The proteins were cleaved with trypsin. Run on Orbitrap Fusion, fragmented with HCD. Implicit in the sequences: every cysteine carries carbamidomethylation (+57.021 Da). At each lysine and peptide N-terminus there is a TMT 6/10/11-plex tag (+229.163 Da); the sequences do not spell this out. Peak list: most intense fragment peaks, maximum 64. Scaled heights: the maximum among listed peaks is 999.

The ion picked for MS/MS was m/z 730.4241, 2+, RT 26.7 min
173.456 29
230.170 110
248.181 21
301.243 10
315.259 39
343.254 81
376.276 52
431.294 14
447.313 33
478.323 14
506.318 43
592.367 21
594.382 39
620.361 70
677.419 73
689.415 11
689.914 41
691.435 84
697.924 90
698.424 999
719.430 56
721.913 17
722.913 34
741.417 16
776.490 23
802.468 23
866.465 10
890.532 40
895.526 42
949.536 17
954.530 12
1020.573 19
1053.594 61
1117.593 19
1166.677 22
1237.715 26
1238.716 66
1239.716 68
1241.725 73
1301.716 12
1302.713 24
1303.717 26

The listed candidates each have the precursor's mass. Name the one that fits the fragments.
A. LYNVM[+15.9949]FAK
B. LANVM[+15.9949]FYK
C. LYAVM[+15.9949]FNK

Chosen: A (LYNVM[+15.9949]FAK). How many b and y ions match? 11 for A, 3 for B and 5 for C.

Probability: 99%
Fragment assignments: intact tag = 230.170, a1 = 315.259, b1 = 343.254, y1 = 376.276, y2 = 447.313, a2 = 478.323, b2 = 506.318, a3 = 592.367, y3 = 594.382, b3 = 620.361, y4-CH4SO = 677.419, a4 = 691.435, prec-CH4SO 2+ = 698.424, b4 = 719.430, prec-NH3 2+ = 721.913, y4 = 741.417, y5-CH4SO = 776.490, b5-CH4SO = 802.468, b5 = 866.465, y6-CH4SO = 890.532, b6-CH4SO = 949.536, y6 = 954.530, b7-CH4SO = 1020.573, y7-CH4SO = 1053.594, y7 = 1117.593